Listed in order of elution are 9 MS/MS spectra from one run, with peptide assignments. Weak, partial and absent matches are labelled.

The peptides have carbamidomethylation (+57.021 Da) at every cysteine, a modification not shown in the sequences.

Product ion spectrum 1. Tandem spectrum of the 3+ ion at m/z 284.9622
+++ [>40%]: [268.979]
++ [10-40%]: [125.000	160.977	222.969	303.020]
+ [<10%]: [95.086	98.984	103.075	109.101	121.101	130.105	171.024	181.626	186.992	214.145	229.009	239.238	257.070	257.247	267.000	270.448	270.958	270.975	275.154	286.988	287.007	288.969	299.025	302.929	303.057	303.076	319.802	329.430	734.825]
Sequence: unassigned

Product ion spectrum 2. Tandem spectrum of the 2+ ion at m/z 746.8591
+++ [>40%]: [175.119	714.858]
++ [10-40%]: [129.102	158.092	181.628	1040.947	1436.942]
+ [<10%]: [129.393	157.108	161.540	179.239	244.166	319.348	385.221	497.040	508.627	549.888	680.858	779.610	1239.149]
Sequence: unidentified

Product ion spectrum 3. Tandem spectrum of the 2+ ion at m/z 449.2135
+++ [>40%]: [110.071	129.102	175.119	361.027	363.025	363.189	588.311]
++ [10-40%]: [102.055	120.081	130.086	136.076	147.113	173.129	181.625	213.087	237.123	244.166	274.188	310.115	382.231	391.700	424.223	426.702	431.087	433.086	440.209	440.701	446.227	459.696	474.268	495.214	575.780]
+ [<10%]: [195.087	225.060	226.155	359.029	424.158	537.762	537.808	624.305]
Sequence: no confident match

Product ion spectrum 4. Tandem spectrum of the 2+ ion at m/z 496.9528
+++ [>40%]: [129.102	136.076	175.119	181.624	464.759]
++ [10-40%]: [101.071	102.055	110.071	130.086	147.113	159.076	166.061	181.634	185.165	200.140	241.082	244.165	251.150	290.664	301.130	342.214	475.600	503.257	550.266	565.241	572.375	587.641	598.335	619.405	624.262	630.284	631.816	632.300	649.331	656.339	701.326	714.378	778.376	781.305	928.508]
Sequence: unassigned

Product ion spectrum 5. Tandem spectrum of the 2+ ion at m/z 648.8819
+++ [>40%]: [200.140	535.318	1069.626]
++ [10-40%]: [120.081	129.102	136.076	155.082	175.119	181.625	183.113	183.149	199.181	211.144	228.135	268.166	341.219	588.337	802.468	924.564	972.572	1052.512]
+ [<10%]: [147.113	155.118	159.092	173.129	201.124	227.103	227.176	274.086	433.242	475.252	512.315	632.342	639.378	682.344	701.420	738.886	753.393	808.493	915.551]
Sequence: INPEKLIDVQK
Conf.: 0.60
What each peak is: 129.10 -> y1-H2O, 147.11 -> y1, 199.18 -> LI-CO internal, 200.14 -> a2, 227.10 -> PE internal, 227.18 -> LI internal, 228.14 -> b2, 535.32 -> y9++, 808.49 -> b7, 972.57 -> y8, 1069.63 -> y9

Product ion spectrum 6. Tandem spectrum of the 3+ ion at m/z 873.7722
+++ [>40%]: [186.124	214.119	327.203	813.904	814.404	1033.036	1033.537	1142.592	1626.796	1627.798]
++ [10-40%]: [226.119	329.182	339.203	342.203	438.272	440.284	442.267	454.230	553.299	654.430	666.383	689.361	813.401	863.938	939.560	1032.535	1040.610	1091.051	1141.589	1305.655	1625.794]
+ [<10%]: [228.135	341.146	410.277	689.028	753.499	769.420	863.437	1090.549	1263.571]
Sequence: no reliable match

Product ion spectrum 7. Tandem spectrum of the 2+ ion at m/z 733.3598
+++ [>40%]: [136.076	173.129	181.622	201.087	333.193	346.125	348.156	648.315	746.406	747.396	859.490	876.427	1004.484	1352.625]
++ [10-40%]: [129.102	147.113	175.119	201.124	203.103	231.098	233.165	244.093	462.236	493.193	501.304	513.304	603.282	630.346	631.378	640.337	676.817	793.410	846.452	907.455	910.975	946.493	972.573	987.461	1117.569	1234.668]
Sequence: EAFLQEVWEWK with an M+1 precursor
Conf.: 0.90
Chemical formula: C71H97N15O19
Residues the ladder does not order: E1-A2, E6-V7
What each peak is: 129.10 -> y1-H2O, 147.11 -> y1, 201.09 -> b2, 333.19 -> y2, 348.16 -> b3, 462.24 -> y3, 648.32 -> y4, 876.43 -> y6, 987.46 -> y7-NH3, 1004.48 -> y7, 1117.57 -> y8
Further peaks fit a co-eluting peptide: TEDFILDTLELR, charge 2, m/z 732.89; its peaks: 175.12 -> y1, 231.10 -> b2, 346.13 -> b3, 493.19 -> b4, 631.38 -> y5, 746.41 -> y6, 859.49 -> y7, 972.57 -> y8, 1234.67 -> y10

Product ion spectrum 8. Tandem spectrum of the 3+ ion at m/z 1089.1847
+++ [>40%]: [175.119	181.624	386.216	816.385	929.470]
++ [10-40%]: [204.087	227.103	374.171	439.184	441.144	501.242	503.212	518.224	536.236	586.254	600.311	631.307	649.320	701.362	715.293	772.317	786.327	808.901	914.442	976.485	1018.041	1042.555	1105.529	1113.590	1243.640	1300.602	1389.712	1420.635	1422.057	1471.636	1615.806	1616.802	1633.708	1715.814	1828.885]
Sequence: unassigned

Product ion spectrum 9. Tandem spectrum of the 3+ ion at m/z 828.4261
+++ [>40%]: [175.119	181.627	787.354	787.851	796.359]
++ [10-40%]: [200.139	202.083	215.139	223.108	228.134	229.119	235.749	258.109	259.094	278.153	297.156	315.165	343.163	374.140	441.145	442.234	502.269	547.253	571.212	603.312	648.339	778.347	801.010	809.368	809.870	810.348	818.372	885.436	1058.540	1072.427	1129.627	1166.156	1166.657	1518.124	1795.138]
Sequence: no confident match

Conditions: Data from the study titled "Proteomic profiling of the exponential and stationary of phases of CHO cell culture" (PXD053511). The sample under study is from Cricetulus griseus. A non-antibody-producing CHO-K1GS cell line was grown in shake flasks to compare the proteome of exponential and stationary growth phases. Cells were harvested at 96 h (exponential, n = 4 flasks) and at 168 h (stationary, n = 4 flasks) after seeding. Sample details: strain: CHO-K1GS (non-antibody producing); material: cell pellet; medium: CD FortiCHO with 4 mM L-glutamine; treatment: cycloheximide before harvest; dose: 100 µg/ml for 5 min; time: 96 h (exponential phase). The protease here was trypsin. Peptides were fragmented with HCD and the spectra were recorded on Orbitrap Eclipse.